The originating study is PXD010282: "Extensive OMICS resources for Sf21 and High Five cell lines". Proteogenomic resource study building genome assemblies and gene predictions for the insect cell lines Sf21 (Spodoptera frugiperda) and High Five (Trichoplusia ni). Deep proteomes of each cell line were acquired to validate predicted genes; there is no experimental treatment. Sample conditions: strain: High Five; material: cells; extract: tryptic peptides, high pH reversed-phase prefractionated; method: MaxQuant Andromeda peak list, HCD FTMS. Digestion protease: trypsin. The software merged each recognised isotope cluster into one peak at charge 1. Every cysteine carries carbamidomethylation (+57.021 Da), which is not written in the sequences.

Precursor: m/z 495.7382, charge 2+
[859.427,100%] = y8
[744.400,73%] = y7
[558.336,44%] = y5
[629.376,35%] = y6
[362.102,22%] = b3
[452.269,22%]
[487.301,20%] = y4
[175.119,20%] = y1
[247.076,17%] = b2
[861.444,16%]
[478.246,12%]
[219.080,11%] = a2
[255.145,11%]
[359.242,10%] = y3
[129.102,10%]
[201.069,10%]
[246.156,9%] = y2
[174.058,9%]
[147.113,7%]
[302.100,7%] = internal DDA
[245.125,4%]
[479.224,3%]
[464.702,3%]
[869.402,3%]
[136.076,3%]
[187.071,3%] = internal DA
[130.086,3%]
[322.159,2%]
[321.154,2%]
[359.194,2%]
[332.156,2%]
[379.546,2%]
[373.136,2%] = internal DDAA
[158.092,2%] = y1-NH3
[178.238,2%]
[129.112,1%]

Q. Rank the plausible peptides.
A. MDDAAQLAR
Match probability: 0.99

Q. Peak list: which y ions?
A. y1, y2, y3, y4, y5, y6, y7 and y8.

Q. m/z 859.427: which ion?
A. m/z 859.427 is identified as y8, representing the last 8 residues (DDAAQLAR), charge 1+.

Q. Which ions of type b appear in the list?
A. b2 and b3.

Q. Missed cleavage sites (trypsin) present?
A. It has none.